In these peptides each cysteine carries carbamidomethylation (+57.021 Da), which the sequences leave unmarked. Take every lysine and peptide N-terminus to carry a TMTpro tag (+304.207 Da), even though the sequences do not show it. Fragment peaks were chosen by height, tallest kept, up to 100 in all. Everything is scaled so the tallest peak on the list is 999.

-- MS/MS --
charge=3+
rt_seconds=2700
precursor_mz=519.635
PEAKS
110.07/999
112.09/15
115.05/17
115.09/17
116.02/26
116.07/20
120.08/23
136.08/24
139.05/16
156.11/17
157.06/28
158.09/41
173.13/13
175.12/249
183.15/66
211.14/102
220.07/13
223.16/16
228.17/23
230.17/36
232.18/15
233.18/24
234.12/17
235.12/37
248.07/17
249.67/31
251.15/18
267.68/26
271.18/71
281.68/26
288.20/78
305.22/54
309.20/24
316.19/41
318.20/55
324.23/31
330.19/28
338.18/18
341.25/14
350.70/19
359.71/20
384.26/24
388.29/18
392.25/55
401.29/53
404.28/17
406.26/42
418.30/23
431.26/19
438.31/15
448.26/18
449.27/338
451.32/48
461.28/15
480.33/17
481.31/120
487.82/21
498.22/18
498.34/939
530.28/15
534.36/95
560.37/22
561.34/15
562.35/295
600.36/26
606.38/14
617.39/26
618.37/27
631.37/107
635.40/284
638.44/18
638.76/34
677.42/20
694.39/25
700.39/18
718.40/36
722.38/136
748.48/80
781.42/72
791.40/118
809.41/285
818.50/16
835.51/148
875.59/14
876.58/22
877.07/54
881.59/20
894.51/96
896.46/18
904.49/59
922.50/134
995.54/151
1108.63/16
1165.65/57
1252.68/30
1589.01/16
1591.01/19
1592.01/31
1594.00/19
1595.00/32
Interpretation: SGICSLHPLLR 99%
Chemical formula: C62[13C]7H118N18[15N]2O18S; Calculated mass: 1555.8829 Da; Intensity explained: 81%; Bonds covered: 10 of 10; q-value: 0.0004; Order not shown by the fragments: none
What each peak is:
| m/z | ion |
|---|---|
| 110.07 | immonium H |
| 112.09 | immonium R-NH3 |
| 158.09 | y1-NH3+ |
| 175.12 | y1+ |
| 183.15 | int PL-CO |
| 211.14 | int PL |
| 220.07 | int CS-CO |
| 223.16 | int LH-CO |
| 235.12 | int HP |
| 248.07 | int CS |
| 249.67 | y4++ |
| 251.15 | int LH |
| 271.18 | y2-NH3+ |
| 288.20 | y2+ |
| 305.22 | tag ion |
| 318.20 | y5++ |
| 324.23 | int PLL |
| 338.18 | int SLH |
| 384.26 | y3-NH3+ |
| 392.25 | b1+ |
| 401.29 | y3+ |
| 431.26 | b2-H2O+ |
| 449.27 | b2+ |
| 461.28 | int LHPL |
| 480.33 | y4-H2O+ |
| 481.31 | y4-NH3+ |
| 498.22 | int CSLH |
| 498.34 | y4+ |
| 530.28 | b7++ |
| 534.36 | a3+ |
| 562.35 | b3+ |
| 618.37 | y5-NH3+ |
| 635.40 | y5+ |
| 694.39 | a4+ |
| 722.38 | b4+ |
| 748.48 | y6+ |
| 781.42 | a5+ |
| 791.40 | b5-H2O+ |
| 809.41 | b5+ |
| 835.51 | y7+ |
| 894.51 | a6+ |
| 904.49 | b6-H2O+ |
| 922.50 | b6+ |
| 995.54 | y8+ |
| 1108.63 | y9+ |
| 1165.65 | y10+ |

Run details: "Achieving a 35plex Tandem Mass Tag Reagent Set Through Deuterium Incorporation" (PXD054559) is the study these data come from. The sample was sourced from Homo sapiens. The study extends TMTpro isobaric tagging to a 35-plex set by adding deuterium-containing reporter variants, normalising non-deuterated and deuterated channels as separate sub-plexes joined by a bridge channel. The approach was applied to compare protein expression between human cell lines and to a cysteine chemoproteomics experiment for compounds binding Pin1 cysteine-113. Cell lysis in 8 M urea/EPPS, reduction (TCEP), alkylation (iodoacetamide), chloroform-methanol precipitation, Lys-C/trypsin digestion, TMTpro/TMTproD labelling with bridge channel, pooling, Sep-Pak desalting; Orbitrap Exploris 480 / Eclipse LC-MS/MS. Sample conditions: material: cells. Proteins were cut into peptides with trypsin. The peptide ions were fragmented by HCD.